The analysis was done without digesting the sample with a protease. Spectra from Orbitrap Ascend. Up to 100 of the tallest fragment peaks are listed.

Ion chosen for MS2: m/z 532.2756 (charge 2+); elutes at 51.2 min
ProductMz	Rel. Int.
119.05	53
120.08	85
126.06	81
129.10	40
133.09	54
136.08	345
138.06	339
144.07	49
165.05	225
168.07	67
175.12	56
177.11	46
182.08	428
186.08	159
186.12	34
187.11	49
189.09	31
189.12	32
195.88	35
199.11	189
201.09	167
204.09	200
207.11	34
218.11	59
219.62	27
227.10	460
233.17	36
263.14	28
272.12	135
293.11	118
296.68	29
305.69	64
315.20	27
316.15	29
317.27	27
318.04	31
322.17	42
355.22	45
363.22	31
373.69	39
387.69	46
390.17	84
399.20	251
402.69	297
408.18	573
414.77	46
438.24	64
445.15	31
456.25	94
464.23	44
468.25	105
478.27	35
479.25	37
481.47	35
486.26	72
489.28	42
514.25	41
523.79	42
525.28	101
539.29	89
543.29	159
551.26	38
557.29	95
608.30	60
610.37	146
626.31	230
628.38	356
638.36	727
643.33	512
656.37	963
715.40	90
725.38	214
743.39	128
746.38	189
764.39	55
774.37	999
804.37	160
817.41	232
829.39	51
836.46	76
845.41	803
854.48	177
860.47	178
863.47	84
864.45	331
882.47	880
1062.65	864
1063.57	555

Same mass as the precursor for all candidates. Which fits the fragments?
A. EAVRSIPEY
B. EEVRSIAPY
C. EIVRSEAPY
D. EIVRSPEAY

Choice A (EAVRSIPEY). Matches (b and y ions) = 8 for A, 3 for B, 2 for C and 2 for D.

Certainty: 99%
Fragment ions: 656.37 = b6; 882.47 = b8; 638.36 = b6-18; 408.18 = y3; 182.08 = y1; 628.38 = a6; 136.08 = imm(Y); 864.45 = b8-18; 746.38 = y6-18; 854.48 = a8; 201.09 = b2; 543.29 = b5; 293.11 = y2-18; 525.28 = b5-18; 863.47 = y7; 390.17 = y3-18; 764.39 = y6; 373.69 = y6-18^2